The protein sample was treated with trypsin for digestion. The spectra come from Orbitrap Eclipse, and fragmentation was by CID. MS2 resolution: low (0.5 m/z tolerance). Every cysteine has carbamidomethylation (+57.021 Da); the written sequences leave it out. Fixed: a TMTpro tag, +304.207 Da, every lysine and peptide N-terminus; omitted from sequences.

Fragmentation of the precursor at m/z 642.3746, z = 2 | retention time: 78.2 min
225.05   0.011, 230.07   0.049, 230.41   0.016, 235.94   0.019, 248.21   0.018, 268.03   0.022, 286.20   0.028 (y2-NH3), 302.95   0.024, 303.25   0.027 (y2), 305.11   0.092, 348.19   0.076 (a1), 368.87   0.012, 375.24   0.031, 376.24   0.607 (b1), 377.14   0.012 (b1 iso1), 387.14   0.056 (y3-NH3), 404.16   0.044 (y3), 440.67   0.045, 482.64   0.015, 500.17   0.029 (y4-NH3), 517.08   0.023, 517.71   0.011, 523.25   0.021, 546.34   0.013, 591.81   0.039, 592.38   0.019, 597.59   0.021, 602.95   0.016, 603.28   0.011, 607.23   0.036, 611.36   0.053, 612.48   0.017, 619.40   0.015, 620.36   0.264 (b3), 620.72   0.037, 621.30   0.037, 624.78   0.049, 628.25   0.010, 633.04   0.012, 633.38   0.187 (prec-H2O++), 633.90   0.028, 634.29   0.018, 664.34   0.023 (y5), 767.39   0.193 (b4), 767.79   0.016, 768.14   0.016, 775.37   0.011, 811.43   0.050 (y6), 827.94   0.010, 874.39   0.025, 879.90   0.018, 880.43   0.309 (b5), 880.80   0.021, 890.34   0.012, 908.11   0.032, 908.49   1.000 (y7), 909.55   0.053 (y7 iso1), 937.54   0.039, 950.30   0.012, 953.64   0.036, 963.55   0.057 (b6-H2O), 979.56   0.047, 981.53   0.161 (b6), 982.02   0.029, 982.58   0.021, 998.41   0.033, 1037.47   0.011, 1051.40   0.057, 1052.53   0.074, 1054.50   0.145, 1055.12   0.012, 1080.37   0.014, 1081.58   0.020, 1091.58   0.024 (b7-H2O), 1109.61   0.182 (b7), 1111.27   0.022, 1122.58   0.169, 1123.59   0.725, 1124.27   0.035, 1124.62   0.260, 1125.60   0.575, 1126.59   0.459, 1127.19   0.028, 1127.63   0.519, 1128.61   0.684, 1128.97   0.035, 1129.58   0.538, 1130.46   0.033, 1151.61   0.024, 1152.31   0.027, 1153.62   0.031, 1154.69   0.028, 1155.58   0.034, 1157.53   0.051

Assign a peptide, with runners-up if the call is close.
APFFLTQR, very high, 99%

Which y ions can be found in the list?
y2, y3, y5, y6 and y7.

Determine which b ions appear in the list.
b1, b3, b4, b5, b6 and b7.

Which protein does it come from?
3-oxoacyl-[acyl-carrier protein] reductase (KY5_7357c, A0A291QLQ4), residues 124 to 131.